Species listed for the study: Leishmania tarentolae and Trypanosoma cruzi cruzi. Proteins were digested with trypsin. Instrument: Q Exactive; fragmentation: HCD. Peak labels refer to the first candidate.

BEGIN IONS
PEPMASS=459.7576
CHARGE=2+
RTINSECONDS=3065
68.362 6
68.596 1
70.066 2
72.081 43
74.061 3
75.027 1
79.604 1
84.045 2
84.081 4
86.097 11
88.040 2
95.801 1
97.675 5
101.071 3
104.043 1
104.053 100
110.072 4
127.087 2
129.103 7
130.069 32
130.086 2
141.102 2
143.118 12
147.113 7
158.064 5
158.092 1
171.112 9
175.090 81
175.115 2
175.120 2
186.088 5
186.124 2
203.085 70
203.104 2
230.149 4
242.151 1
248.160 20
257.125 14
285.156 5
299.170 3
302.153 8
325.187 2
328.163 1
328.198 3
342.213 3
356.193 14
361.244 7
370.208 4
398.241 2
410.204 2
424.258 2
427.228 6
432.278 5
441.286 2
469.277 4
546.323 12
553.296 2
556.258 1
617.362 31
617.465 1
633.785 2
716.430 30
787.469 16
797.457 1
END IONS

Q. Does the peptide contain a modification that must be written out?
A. None.

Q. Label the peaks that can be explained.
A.
104.053	imm. M
175.090	a2
203.085	b2
72.081	imm. V
617.362	y6
716.430	y7
248.160	y2
787.469	y8
356.193	int. AVAN
257.125	int. ANA
546.323	y5
143.118	int. AV-CO
86.097	imm. L/I
171.112	int. AV
302.153	b3
361.244	y3
129.103	y1-H2O
147.113	y1
432.278	y4
186.088	int. AN
285.156	int. VAN
370.208	int. ANAI
84.081	imm. K-NH3
230.149	y2-H2O
74.061	imm. T
299.170	int. NAI
130.086	y1-NH3
242.151	int. AVA
158.092	int. AN-CO

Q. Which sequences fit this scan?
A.
#1 MAVANAITK | 99%

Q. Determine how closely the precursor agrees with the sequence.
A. A theoretical m/z of 459.7575 puts the error at +0.2 ppm.

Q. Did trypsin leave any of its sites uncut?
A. There are none.

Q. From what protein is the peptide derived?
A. Ribosomal protein S9 (LtaPh_2314400, A0A640KID9, Leishmania tarentolae), residues 391 to 399.